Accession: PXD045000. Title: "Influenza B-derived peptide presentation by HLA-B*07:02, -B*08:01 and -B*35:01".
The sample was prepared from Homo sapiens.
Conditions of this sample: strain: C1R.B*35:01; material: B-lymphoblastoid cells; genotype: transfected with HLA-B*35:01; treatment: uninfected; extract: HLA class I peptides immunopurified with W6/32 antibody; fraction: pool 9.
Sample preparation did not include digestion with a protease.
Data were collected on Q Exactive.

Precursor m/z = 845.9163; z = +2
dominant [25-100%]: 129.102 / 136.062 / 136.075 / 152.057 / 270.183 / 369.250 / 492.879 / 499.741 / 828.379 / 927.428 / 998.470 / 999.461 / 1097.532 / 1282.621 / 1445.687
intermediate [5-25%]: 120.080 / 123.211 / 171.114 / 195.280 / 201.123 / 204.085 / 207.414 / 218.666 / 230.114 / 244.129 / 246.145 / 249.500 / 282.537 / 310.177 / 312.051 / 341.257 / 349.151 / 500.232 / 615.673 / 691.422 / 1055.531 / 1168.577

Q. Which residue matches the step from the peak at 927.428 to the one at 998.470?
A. Gap 71.042: alanine (A), residue mass 71.037.

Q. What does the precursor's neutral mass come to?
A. The value is 1689.818 Da, the product of (m/z − 1.00728) and 2.

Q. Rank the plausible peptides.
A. HVDFSQNVAVANYIN (very high, 99%)

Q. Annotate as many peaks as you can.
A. 120.080 is immonium F, 136.075 is immonium Y, 171.114 is VA internal, 246.145 is y2, 270.183 is VAV internal, 349.151 is ANY internal, 499.741 is b9++, 927.428 is b8, 998.470 is b9, 1097.532 is b10, 1168.577 is b11, 1282.621 is b12, 1445.687 is b13

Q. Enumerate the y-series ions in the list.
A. y2.

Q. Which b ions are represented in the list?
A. b8, b9, b10, b11, b12 and b13.